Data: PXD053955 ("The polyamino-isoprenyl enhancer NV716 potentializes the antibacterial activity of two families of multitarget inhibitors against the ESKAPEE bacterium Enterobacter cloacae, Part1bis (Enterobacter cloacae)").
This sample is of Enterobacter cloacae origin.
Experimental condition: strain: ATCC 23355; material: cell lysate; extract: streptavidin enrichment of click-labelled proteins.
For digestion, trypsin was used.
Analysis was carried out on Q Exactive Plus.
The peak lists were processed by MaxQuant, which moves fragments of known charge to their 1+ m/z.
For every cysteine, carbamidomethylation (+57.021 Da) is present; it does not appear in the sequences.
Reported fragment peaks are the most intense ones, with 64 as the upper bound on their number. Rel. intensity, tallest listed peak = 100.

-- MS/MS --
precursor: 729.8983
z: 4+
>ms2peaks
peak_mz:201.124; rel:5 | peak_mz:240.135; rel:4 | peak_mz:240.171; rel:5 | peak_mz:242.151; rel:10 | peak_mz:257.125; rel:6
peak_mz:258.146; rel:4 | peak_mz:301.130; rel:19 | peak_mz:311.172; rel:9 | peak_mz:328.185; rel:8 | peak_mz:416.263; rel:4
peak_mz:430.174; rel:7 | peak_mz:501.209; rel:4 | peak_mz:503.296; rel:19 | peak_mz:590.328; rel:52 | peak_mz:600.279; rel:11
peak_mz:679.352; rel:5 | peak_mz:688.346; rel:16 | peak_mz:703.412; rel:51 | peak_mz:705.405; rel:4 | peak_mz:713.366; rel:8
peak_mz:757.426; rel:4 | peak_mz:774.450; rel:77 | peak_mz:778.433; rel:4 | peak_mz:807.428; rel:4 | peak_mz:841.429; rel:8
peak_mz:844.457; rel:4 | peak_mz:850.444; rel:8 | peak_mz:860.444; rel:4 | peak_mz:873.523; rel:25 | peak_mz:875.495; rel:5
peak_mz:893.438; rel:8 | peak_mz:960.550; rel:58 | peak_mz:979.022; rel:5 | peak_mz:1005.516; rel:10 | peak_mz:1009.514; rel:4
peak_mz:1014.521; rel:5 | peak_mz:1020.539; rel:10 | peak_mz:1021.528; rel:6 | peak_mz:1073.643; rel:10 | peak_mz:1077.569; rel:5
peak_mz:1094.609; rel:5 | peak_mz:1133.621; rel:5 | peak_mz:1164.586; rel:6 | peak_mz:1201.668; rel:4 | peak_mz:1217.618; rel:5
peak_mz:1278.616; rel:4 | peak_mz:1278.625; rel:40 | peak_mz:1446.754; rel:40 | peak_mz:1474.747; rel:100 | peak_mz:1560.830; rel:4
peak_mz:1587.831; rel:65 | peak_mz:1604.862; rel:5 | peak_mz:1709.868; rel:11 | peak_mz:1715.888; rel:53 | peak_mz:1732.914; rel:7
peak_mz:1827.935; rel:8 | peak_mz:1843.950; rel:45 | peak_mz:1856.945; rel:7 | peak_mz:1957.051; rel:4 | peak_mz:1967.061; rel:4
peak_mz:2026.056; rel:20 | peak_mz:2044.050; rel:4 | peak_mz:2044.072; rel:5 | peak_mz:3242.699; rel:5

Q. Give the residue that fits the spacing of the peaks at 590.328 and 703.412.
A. They sit 113.084 apart, and that matches leucine or isoleucine (L/I) (residue mass 113.084).

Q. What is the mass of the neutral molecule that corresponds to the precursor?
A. Taking the proton mass 1.00728 off the m/z and then multiplying by 4 gives 2915.564 Da.

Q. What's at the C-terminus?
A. Arginine, written R.

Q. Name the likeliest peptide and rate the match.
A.
  YHEAVLQSVHNPVLQQLSVAISSLQR: very high

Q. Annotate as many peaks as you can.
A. internal-LS 201.124 | internal-SVA-H2O 240.135 | internal-LQ 242.151 | internal-QQ 257.125 | internal-SVA 258.146 | b_2 301.130 | internal-NPV 311.172 | y_3 416.263 | b_3 430.174 | b_4 501.209 | y_4 503.296 | y_5 590.328 | b_5 600.279 | b_12 2+ 688.346 | y_6 703.412 | b_6 713.366 | y_7-NH3 757.426 | y_7 774.450 | b_7 841.429 | y_8 873.523 | y_9 960.550 | b_17 2+ 979.022 | b_9-H2O 1009.514 | y_10 1073.643 | b_10 1164.586 | b_11 1278.625 | a_13 1446.754 | b_13 1474.747 | b_14 1587.831 | b_15 1715.888 | b_16 1843.950 | b_17 1957.051 | b_18-H2O 2026.056 | b_18 2044.050